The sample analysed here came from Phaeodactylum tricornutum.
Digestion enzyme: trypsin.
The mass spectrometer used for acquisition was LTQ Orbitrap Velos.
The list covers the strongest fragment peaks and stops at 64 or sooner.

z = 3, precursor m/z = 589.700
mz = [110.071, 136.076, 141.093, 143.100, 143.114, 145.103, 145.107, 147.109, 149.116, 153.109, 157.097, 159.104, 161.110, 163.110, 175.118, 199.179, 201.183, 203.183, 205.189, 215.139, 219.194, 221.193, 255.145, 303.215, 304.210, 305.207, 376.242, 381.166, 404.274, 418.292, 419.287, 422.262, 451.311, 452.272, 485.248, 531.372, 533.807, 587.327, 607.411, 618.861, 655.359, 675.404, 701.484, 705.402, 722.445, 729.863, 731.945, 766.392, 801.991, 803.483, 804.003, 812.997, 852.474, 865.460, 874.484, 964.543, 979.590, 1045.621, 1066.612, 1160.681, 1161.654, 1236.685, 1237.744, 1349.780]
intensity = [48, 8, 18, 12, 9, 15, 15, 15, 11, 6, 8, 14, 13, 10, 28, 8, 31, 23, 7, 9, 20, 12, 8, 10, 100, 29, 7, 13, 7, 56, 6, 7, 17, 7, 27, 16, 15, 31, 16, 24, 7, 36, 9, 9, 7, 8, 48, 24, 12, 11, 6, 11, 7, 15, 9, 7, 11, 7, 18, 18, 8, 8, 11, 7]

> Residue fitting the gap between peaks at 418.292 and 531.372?
The residue matching the gap of 113.080 is leucine or isoleucine (L/I), residue mass 113.084.

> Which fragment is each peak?
175.118  y1
607.411  y2
304.210  y2(2+)
722.445  y3
979.590  y6
1066.612  y7
533.807  y7(2+)
618.861  y9(2+)
1349.780  y10
675.404  y10(2+)
418.292  b1
531.372  b2
701.484  b4
1160.681  b9
705.402  y3-NH3

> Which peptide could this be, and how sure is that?
1. [iTRAQ8plex]-ILGISSAVDK[iTRAQ8plex]R 99%

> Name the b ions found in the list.
b1, b2, b4 and b9.